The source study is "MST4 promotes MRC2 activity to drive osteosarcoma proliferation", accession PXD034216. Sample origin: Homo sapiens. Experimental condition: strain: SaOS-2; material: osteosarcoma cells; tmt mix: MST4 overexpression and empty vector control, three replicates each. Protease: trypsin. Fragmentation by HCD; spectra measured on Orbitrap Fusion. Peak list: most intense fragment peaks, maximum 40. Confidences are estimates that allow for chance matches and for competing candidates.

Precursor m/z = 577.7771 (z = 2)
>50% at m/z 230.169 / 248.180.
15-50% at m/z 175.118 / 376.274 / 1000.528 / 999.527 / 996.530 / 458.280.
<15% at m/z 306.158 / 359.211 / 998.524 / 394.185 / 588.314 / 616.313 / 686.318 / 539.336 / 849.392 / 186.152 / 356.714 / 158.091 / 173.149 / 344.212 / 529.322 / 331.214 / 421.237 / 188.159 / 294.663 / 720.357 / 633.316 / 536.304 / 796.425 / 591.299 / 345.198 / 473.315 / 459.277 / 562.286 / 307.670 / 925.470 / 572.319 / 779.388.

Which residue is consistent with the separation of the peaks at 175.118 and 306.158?
That is a gap of 131.040, so it matches methionine (M) (residue mass 131.040).

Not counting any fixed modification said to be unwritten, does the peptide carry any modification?
Yes. The peptide carries the following: a TMT 6/10/11-plex tag on the N-terminus.

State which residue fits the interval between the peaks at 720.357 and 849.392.
Spacing 129.035 -> glutamate (E), residue mass 129.043.

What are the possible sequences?
[+229.1629]-NMSASEMR
How sure: 99%
Runners-up: none

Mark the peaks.
cleaved tag = 230.169 | y(1) = 175.118 | y(2) = 306.158 | b(6) = 849.392 | y(1)-NH3 = 158.091 | b(1) = 344.212 | b(5) = 720.357 | b(4) = 633.316 | b(3) = 562.286

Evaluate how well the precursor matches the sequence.
Theoretical m/z 577.7784; mass error -2.3 ppm.

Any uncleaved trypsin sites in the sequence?
None present.

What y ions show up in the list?
y1 and y2.

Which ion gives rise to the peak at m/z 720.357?
m/z 720.357 is due to b(5), that is, the first 5 residues (NMSAS), charge 1+.